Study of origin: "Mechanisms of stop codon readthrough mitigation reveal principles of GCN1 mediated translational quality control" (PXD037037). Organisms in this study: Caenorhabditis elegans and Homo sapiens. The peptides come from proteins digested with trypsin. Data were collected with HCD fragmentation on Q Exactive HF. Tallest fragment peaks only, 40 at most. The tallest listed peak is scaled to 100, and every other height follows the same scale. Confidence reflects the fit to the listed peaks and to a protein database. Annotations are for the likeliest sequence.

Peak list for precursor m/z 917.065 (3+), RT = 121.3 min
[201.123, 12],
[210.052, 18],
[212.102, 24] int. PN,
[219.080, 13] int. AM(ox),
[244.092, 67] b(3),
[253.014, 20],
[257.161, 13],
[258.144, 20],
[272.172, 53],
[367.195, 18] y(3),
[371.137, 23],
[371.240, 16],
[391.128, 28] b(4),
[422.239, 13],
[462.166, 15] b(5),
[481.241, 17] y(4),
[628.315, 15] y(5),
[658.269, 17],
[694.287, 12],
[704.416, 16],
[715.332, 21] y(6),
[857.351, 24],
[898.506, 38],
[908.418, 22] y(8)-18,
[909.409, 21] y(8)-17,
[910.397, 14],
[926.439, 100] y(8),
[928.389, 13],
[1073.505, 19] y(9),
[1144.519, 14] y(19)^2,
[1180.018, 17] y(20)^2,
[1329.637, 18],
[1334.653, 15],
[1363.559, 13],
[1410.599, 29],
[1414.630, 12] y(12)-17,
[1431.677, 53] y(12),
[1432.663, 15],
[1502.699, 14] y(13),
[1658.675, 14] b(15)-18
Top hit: DGAM(ox)AYDNQQHAPNFFPNSFNYGK, fairly high
Modifications: oxidation on M4 | Chemical formula: C122H165N33O39S | Intensity explained: 55% | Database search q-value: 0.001 | Source protein: Peroxisomal catalase 1 (ctl-2, Q27487) | Protein positions: 385-408 | Order not shown by the fragments: D1-A3, Y6-H11, P13-F15, P17-N18, Y22-K24